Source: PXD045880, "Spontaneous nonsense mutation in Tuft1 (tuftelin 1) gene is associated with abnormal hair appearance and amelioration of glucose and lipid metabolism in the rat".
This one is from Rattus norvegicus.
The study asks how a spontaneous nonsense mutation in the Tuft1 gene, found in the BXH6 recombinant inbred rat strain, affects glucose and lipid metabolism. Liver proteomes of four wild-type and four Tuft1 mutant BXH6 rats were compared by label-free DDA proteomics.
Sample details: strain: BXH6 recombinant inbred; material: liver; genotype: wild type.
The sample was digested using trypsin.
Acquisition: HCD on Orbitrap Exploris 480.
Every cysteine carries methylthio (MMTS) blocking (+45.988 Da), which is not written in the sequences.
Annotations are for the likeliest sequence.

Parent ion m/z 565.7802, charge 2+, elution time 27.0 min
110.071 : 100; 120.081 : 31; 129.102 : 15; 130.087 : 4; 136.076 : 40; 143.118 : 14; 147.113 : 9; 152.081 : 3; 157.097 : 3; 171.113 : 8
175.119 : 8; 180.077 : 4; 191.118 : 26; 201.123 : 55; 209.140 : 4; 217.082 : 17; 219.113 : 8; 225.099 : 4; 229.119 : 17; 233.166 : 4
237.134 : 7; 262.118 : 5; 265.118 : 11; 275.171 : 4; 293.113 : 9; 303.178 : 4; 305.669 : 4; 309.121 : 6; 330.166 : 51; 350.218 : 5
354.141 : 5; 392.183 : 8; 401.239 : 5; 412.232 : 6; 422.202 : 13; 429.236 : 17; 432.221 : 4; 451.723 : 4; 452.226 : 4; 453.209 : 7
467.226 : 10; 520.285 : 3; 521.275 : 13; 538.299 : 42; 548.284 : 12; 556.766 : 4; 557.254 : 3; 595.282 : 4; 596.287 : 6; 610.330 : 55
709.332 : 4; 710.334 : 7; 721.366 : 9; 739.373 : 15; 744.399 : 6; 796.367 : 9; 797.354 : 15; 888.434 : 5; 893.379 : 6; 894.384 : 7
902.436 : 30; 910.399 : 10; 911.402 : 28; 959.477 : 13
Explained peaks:
147.113  y1
275.171  y3
412.232  y4
610.330  y6
305.669  y6 2+
739.373  y7
902.436  y8
451.723  y8 2+
229.119  b2
392.183  b3
129.102  y1-H2O
130.087  y1-NH3
721.366  y7-H2O
201.123  a2
265.118  int. YE-CO
293.113  int. YE
110.071  imm(H)
136.076  imm(Y)
Proposed sequence: DLYEPTHGAK [almost certain]
Formula: C50H75N13O17 | Theoretical neutral mass: 1129.5404 Da | Mass error: +4.8 ppm | Cleavages seen: 6 of 9 | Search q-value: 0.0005